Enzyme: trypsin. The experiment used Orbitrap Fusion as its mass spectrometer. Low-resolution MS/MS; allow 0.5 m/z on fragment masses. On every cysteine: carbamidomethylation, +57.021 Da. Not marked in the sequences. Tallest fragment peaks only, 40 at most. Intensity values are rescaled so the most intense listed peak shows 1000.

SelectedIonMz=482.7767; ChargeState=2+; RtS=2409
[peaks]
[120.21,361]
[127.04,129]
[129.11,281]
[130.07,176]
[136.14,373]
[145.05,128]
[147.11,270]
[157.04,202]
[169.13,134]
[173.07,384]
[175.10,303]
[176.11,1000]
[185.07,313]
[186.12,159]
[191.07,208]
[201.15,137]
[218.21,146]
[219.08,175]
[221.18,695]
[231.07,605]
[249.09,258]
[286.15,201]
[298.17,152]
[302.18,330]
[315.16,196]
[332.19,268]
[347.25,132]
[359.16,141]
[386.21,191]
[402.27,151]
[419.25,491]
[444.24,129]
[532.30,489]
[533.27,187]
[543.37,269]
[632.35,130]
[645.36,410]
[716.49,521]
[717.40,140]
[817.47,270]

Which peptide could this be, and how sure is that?
FTALLSNAK
Reliability: 0.99

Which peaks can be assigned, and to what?
129.11 (y1-H2O); 147.11 (y1); 201.15 (y2-NH3 or y4-H2O(2+)); 218.21 (y2); 221.18 (a2); 231.07 (b2-H2O); 249.09 (b2); 302.18 (b3-H2O); 315.16 (y3-NH3); 332.19 (y3); 419.25 (y4); 532.30 (y5); 533.27 (y5 13C); 645.36 (y6); 716.49 (y7); 717.40 (y7 13C); 817.47 (y8)

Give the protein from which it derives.
Phosphoglycerate kinase (pgk, A0QWW3), residues 315 to 323.

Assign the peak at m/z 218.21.
The peak at m/z 218.21 comes from y2, that is, the last 2 residues (AK), charge 1+.

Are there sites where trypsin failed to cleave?
No missed sites.